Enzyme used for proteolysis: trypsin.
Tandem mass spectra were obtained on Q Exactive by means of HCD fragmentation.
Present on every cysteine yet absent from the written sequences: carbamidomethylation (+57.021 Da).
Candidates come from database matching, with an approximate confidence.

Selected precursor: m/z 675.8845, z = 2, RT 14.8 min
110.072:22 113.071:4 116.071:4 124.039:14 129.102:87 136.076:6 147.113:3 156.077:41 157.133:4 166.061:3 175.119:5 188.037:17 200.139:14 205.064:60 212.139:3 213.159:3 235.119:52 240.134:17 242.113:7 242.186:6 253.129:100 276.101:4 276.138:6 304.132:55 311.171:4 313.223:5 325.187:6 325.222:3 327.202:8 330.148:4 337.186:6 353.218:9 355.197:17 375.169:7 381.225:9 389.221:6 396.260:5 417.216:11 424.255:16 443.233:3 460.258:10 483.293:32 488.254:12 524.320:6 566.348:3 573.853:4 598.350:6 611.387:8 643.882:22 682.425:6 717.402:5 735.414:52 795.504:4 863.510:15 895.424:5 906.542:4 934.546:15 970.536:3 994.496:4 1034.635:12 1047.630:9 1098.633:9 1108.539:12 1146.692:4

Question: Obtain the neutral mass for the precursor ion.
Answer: Computed: 1349.754 Da. Method: (m/z − 1.00728) × 2.

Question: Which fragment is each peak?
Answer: 156.08 y1 +H; 253.13 y2 +P; 381.23 y3 +K; 735.41 y7; 863.51 y8 +K; 934.55 y9 +A; 1047.63 y10 +L; 524.32 y10++; 1146.69 y11 +V; 573.85 y11++; 205.06 b2 +GM(ox); 304.13 b3 +V; 417.22 b4 +L; 488.25 b5 +A; 970.54 b10; 1098.63 b11 +K; 598.35 b12++ +P; 235.12 y2-H2O; 311.17 y6-NH3++; 717.40 y7-H2O; 240.13 b3-CH4SO; 353.22 b4-CH4SO; 424.26 b5-CH4SO; 906.54 b10-CH4SO; 1034.64 b11-CH4SO; 276.14 a3; 389.22 a4; 460.26 a5; 643.88 precursor-CH4SO++; 200.14 internal-AK; 213.16 internal-VL; 242.11 internal-PGS; 242.19 internal-IK; 313.22 internal-LAK; 355.20 internal-PGSI; 483.29 internal-PGSIK; 110.07 imm(H)

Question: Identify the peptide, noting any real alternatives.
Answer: GM(ox)VLAKPGSIKPH
Reliability: 99%

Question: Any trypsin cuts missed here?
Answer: Zero missed sites.

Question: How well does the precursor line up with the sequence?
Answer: We calculate m/z 675.8817, so the error is +4.1 ppm.